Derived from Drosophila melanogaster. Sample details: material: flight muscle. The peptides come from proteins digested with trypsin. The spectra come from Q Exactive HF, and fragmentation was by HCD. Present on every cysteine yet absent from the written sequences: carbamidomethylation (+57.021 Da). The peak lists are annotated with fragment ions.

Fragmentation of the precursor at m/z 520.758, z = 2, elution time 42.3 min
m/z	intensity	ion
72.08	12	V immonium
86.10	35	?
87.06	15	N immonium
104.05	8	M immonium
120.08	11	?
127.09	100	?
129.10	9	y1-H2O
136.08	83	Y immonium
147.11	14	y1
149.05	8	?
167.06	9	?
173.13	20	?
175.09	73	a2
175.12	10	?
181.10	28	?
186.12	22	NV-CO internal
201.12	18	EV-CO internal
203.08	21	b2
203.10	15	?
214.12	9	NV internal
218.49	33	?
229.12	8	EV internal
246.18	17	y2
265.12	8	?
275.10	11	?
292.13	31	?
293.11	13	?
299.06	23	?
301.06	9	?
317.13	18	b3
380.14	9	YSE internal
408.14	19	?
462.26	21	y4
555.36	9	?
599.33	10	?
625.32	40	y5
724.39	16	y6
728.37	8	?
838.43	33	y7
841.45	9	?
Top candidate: AMNVYSEVK (secure)
Modifications: none
Formula: C45H73N11O15S
Theoretical neutral mass: 1039.5008 Da
Share of listed intensity explained: 51%
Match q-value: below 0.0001
Source protein: ATP synthase subunit b, mitochondrial (ATPsynB, Q94516)
Taxon: Drosophila melanogaster
Order not shown by the fragments: A1-M2, S6-E7